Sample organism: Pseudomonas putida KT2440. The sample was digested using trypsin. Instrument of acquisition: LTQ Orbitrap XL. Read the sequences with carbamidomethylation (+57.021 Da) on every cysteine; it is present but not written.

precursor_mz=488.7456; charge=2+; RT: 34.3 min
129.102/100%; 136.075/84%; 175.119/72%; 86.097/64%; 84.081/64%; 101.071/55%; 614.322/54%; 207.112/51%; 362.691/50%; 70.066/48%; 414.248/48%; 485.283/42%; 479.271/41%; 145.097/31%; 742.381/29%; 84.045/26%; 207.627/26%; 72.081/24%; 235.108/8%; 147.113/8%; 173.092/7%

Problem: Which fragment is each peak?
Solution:
175.12: y1+
414.25: y4+
207.63: y4++
485.28: y5+
614.32: y6+
742.38: y7+
235.11: b2+
362.69: y7-H2O++
207.11: a2+
70.07: imm(P)
84.05: imm(E-H2O)
101.07: imm(Q)
136.08: imm(Y)

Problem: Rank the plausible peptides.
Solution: YAQEAPAAR (near certain, 99%)

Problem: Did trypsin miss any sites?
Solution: None present.

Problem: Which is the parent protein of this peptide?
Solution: Epimerase (PP_5529, A0A140FW83), residues 21 to 29.